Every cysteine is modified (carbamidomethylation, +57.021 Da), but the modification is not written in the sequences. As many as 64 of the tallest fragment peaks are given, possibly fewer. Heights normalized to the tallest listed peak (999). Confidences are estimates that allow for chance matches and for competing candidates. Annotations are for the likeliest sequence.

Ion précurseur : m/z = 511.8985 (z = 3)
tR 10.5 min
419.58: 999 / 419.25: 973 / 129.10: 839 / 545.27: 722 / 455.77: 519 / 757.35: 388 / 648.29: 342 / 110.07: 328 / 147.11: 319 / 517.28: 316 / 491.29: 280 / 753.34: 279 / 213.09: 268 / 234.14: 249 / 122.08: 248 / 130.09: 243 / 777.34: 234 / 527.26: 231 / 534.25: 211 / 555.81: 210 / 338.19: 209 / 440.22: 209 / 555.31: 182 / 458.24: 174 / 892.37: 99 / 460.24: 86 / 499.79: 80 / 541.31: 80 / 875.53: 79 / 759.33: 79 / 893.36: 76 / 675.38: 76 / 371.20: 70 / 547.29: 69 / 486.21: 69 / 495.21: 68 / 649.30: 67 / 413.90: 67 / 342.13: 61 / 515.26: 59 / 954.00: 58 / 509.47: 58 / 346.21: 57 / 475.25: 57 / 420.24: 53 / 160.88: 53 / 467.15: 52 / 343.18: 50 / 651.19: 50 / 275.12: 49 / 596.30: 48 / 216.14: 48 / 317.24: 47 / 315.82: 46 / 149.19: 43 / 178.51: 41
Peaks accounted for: y1 +K = 147.11; y2 +S = 234.14; y5 +N[+0.9840]GQ = 534.25; y6 +N = 648.29; y7 +E = 777.34; y8 +D = 892.37; y9++ +P = 495.21; b3 +RDV = 371.20; b4 +S = 458.24; b5 +S = 545.27; b7 +PD = 757.35; y1-H2O = 129.10; y1-NH3 = 130.09; y2-H2O = 216.14; y7-H2O = 759.33; y9-H2O++ = 486.21; b4-H2O = 440.22; b5-H2O = 527.26; int(PDE) = 342.13
Ranking:
1. RDVSSPDENN[+0.9840]GQSK, favoured, 80%
2. RDVSSPDENNGQ[+0.9840]SK, outside chance, 10%
3. RDVSSPDEN[+0.9840]NGQSK, outside chance, 5%
Protein match: Zinc finger and BTB domain-containing protein 14 (ZBTB14, O43829) | Species: Homo sapiens | Measured neutral mass: 1532.674 Da

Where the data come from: The sample analysed here came from Homo sapiens. Conditions of this sample: strain: U2OS; treatment: untreated; time: 0 h; extract: His10-SUMO-2 conjugate purification (denaturing). Protease used: trypsin. Dissociation method: HCD.